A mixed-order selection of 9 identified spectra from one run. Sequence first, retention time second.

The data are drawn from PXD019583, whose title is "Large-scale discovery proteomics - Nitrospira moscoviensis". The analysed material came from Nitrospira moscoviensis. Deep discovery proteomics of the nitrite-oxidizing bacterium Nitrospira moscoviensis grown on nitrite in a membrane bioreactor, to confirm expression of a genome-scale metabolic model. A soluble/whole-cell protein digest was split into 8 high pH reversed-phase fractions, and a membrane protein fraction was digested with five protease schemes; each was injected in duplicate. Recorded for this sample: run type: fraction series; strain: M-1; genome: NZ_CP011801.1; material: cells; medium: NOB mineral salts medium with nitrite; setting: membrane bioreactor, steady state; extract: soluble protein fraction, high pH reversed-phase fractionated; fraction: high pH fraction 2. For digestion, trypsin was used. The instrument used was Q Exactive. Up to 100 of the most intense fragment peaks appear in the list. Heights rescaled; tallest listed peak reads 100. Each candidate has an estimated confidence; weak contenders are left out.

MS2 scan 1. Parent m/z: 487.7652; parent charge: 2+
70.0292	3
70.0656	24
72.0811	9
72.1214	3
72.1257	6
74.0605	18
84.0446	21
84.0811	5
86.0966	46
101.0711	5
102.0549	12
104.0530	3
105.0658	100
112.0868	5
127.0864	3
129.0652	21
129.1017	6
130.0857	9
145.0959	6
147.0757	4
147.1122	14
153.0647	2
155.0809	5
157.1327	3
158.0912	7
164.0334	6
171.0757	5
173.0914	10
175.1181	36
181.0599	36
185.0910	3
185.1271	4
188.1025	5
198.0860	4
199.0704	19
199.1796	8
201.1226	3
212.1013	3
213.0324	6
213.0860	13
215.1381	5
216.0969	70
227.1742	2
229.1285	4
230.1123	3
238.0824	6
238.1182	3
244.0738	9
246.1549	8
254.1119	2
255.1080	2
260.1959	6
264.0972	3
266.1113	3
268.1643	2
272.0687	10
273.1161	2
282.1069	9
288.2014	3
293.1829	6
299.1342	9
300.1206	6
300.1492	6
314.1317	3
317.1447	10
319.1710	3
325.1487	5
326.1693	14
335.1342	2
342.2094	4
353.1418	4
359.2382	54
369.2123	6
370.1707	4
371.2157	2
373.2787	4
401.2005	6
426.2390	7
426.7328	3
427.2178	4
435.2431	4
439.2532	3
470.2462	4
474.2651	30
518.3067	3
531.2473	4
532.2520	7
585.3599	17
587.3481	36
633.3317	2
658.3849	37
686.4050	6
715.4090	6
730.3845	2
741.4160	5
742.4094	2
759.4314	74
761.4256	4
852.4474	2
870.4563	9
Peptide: SQTALDLAR [confident]
Explained peaks: y1 (175.1181), y2 (246.1549), y3 (359.2382), y4 (474.2651), y5 (587.3481), y6 (658.3849), y7 (759.4314), b2 (216.0969), b3 (317.1447), y1-17 (158.0912), y2-17 (229.1285), y3-17 (342.2094), y7-18 (741.4160), y7-17 (742.4094), y7-18^2 (371.2157), y8-17 (870.4563), y8-18^2 (435.2431), b2-18 (198.0860), b2-17 (199.0704), b3-18 (299.1342), b3-17 (300.1206), b4-18 (370.1707), a2 (188.1025), int TA-28 (145.0959), int TA-18 (155.0809), int AL-28 (157.1327), int TA (173.0914), int AL (185.1271), int QT-18 (212.1013), int QT (230.1123), int TALD (401.2005), imm T (74.0605), imm Q-17 (84.0446), imm L/I (86.0966), imm Q (101.0711), imm R-17 (112.0868)
RT (min): 30.5

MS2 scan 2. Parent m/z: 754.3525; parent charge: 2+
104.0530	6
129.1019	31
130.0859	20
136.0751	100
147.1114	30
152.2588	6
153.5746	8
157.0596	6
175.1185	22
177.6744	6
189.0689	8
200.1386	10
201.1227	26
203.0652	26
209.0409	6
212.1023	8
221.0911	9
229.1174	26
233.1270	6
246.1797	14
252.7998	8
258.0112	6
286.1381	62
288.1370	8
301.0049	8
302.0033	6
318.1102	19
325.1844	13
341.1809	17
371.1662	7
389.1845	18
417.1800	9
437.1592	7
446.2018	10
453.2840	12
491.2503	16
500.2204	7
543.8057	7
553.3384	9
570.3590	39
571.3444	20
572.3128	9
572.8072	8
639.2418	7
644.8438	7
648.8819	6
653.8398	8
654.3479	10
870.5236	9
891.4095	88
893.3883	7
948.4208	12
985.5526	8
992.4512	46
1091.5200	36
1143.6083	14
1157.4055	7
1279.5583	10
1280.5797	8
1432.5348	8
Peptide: VEGMVTPSTDQSTR [confident]
Explained peaks: y1 (175.1185), y4 (491.2503), y8 (891.4095), y8^2 (446.2018), y9 (992.4512), y10 (1091.5200), b2 (229.1174), b3 (286.1381), b4 (417.1800), a2 (201.1227), a4 (389.1845), int GMV (288.1370), int EGM (318.1102), imm M (104.0530)
RT (min): 32.2

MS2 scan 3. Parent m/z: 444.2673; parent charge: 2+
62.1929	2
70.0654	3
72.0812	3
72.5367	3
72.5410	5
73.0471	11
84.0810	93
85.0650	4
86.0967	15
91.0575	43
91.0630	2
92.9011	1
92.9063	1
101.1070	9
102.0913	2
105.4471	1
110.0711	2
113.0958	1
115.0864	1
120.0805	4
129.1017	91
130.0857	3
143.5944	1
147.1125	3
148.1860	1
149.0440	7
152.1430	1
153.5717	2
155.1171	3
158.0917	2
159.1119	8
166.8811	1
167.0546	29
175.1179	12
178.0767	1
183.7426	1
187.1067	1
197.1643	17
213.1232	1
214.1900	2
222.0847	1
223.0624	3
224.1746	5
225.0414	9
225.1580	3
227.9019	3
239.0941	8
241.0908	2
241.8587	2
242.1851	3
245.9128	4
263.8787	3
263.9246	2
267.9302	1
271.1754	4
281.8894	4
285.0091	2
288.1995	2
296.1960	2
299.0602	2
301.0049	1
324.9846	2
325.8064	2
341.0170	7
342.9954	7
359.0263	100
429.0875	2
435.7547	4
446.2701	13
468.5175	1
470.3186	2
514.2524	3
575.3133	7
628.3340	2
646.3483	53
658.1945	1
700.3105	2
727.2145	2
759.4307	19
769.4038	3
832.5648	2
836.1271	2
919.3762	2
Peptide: KIAEGTIR [confident]
Explained peaks: y1 (175.1179), y2 (288.1995), y4 (446.2701), y5 (575.3133), y6 (646.3483), y7 (759.4307), b2 (242.1851), y1-17 (158.0917), y2-17 (271.1754), y6-18 (628.3340), b2-18 (224.1746), b2-17 (225.1580), b3-17 (296.1960), b4-17^2 (213.1232), a1 (101.1070), a2 (214.1900), parent-17^2 (435.7547), imm K-17 (84.0810), imm L/I (86.0967)
RT (min): 7.8

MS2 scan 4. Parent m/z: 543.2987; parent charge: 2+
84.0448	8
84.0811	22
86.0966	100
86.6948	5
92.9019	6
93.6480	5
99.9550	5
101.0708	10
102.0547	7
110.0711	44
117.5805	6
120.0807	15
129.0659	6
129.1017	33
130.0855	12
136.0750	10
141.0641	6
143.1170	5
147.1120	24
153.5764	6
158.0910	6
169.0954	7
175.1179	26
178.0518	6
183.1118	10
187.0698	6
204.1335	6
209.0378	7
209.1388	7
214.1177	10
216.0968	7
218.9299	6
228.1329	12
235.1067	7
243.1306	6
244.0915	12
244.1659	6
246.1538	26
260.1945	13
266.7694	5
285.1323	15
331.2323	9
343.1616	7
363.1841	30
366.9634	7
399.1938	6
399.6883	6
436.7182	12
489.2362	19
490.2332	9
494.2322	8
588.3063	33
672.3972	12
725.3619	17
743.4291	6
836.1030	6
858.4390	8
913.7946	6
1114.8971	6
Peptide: LNDAAQAAALK [confident]
Explained peaks: y1 (147.1120), y2 (260.1945), y3 (331.2323), y7 (672.3972), y8 (743.4291), b2 (228.1329), b3 (343.1616), y1-18 (129.1017), y1-17 (130.0855), int AAA (214.1177), imm Q-17 (84.0448), imm K-17 (84.0811), imm L/I (86.0966), imm Q (101.0708)
RT (min): 25.8

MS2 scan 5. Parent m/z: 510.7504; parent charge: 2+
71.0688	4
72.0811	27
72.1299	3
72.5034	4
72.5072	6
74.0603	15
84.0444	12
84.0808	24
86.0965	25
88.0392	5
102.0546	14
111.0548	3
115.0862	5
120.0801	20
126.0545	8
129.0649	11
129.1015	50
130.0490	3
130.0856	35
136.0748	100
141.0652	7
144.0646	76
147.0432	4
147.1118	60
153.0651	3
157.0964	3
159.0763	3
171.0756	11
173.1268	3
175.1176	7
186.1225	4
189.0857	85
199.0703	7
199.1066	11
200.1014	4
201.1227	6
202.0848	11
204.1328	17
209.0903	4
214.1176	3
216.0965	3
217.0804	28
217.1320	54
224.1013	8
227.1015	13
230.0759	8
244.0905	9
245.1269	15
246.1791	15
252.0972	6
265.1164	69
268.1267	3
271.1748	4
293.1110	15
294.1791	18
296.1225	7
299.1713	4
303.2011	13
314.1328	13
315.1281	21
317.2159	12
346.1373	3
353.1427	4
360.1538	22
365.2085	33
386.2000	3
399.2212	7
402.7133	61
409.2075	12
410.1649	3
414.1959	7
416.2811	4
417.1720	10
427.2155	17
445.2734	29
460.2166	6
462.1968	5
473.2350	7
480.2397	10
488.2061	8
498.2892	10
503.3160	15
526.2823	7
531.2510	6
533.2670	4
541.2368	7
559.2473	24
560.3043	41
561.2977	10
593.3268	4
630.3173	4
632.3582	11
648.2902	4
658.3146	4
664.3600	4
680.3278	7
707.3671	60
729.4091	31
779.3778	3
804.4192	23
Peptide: DTPFDGAAVK [confident]
Explained peaks: y1 (147.1118), y2 (246.1791), y3 (317.2159), y5 (445.2734), y6 (560.3043), y7 (707.3671), y8 (804.4192), y8^2 (402.7133), b2 (217.0804), b3 (314.1328), y1-18 (129.1015), y1-17 (130.0856), b2-18 (199.0703), b3-18 (296.1225), a1 (88.0392), a2 (189.0857), int GAA (200.1014), int DGA (244.0905), int GAAV (299.1713), int DGAA (315.1281), int PFD (360.1538), int PFDG (417.1720), int PFDGAA (559.2473), imm V (72.0811), imm T (74.0603), imm K-17 (84.0808), imm F (120.0801)
Probably co-isolated: YEPESLVGK/2 at m/z 511.26, with y2 (204.1328), b2 (293.1110), y3 (303.2011), y4 (416.2811), y5 (503.3160), y6 (632.3582), y7 (729.4091)
RT (min): 36.9

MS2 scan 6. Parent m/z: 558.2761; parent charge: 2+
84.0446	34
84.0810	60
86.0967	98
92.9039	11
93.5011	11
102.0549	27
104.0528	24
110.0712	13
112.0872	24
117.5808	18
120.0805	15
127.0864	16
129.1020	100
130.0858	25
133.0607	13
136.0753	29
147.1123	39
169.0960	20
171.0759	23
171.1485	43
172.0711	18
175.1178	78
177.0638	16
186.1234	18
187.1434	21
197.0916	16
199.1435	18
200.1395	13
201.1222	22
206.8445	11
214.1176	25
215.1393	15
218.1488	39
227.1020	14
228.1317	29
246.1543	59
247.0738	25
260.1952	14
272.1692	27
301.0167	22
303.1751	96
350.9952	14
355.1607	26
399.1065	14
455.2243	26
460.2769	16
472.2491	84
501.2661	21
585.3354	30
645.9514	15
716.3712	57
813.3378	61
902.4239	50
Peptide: VNGEMIPEAR [confident]
Explained peaks: y1 (175.1178), y2 (246.1543), y4 (472.2491), y5 (585.3354), y6 (716.3712), b2 (214.1176), y4-17 (455.2243), b2-17 (197.0916), a2 (186.1234), imm E-18 (84.0446), imm L/I (86.0967), imm E (102.0549), imm M (104.0528), imm R-17 (112.0872)
RT (min): 32.7

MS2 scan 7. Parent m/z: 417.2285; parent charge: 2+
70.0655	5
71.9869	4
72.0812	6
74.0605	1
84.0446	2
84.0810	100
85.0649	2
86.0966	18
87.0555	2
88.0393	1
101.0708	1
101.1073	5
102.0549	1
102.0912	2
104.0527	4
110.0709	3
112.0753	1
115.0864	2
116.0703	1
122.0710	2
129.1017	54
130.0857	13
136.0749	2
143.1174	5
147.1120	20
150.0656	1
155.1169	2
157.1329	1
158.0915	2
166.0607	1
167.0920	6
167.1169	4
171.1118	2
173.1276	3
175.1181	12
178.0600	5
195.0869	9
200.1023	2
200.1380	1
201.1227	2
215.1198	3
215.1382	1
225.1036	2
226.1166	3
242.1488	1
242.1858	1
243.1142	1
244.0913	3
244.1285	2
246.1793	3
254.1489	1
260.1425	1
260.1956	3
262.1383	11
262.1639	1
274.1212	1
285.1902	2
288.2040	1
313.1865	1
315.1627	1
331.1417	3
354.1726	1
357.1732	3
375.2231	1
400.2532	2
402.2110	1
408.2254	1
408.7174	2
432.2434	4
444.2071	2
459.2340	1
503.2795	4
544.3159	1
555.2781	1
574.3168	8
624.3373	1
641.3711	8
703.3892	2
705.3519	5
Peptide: KMAAGIDK [confident]
Explained peaks: y1 (147.1120), y2 (262.1383), y3 (375.2231), y4 (432.2434), y5 (503.2795), y6 (574.3168), y7 (705.3519), b2 (260.1425), b4 (402.2110), b5 (459.2340), y1-18 (129.1017), y1-17 (130.0857), y2-18 (244.1285), b2-17 (243.1142), a1 (101.1073), parent-18^2 (408.2254), parent-17^2 (408.7174), int AAG (200.1023), int AGI (242.1488), int MAA (274.1212), int AAGI (313.1865), int MAAG (331.1417), int AGID (357.1732), imm K-17 (84.0810), imm L/I (86.0966), imm D (88.0393), imm M (104.0527)
RT (min): 3.7

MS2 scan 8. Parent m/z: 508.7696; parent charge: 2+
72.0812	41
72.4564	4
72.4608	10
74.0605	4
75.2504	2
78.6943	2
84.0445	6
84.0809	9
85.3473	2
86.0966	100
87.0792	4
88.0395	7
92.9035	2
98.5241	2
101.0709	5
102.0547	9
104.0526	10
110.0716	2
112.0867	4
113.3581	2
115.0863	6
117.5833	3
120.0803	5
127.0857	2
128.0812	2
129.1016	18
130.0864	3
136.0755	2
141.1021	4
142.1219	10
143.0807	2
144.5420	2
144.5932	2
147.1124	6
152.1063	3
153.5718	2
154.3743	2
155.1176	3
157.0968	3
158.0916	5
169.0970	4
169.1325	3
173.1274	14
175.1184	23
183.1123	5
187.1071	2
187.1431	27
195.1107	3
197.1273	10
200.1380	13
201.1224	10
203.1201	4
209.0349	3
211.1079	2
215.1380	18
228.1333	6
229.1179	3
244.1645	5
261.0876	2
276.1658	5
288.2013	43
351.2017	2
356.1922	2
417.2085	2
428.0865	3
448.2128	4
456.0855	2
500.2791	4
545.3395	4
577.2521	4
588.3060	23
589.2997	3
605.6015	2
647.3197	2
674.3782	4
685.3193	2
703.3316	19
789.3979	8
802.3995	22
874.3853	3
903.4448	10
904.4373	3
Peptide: ITVDGQDLR [confident]
Explained peaks: y1 (175.1184), y2 (288.2013), y5 (588.3060), y6 (703.3316), y7 (802.3995), y8 (903.4448), b2 (215.1380), y1-17 (158.0916), y6-18 (685.3193), b2-18 (197.1273), a2 (187.1431), int TV-28 (173.1274), int TV-18 (183.1123), int TV (201.1224), int DL (229.1179), imm V (72.0812), imm T (74.0605), imm Q-17 (84.0445), imm L/I (86.0966), imm D (88.0395), imm Q (101.0709), imm R-17 (112.0867)
RT (min): 39.1

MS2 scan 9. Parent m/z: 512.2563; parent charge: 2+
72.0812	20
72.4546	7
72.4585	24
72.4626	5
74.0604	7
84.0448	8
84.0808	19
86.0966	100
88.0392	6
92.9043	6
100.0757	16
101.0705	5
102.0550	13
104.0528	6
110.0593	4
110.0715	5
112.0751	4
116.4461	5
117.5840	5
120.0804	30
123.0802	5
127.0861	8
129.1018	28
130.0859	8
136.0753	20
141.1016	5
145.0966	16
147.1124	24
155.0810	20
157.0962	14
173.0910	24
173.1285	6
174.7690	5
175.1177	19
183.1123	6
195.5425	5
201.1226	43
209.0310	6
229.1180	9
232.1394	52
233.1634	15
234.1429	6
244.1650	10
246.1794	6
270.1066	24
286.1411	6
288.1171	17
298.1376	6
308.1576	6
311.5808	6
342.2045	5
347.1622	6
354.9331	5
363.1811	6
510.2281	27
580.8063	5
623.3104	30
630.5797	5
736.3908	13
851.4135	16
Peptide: ATDLLYDGR [confident]
Explained peaks: y1 (175.1177), y2 (232.1394), y3 (347.1622), y4 (510.2281), y5 (623.3104), y6 (736.3908), y7 (851.4135), b2 (173.0910), b3 (288.1171), b2-18 (155.0810), b3-18 (270.1066), a2 (145.0966), int DL-28 (201.1226), int DL (229.1180), imm T (74.0604), imm L/I (86.0966), imm D (88.0392), imm Y (136.0753)
RT (min): 37.8